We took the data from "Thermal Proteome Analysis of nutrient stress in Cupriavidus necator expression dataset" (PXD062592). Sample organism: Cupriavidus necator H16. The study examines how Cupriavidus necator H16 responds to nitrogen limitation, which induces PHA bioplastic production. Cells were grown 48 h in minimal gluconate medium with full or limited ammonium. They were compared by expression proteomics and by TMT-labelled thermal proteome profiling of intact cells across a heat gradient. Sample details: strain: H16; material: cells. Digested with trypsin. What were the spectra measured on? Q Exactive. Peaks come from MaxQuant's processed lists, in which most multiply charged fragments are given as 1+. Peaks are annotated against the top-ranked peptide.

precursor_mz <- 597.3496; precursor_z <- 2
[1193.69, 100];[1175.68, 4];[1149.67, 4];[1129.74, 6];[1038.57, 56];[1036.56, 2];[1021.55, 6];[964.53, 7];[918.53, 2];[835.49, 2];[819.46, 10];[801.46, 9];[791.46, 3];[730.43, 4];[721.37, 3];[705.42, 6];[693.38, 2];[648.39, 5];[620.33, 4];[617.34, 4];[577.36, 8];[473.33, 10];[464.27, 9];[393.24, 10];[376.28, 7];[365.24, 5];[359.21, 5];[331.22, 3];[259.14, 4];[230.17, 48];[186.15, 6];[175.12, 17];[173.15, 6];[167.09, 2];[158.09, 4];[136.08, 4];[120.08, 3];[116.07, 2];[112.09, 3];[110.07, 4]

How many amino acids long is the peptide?
9 residues.

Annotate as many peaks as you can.
- y1 +R, 175.12
- y6, 617.34
- y7 +I, 730.43
- y8 +A, 801.46
- b1 +[+229.1629]-Y, 393.24
- b2 +A, 464.27
- b3 +I, 577.36
- b4 +A, 648.39
- b5 +G, 705.42
- b6 +N, 819.46
- b7 +V, 918.53
- y1-NH3, 158.09
- y2-NH3, 259.14
- a1, 365.24
- a6, 791.46
- precursor, 1193.69
- imm R-NH3, 112.09
- imm Y, 136.08
- whole tag, 230.17

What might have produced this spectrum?
1. [+229.1629]-YAIAGNVTR - 0.90

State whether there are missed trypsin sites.
None present.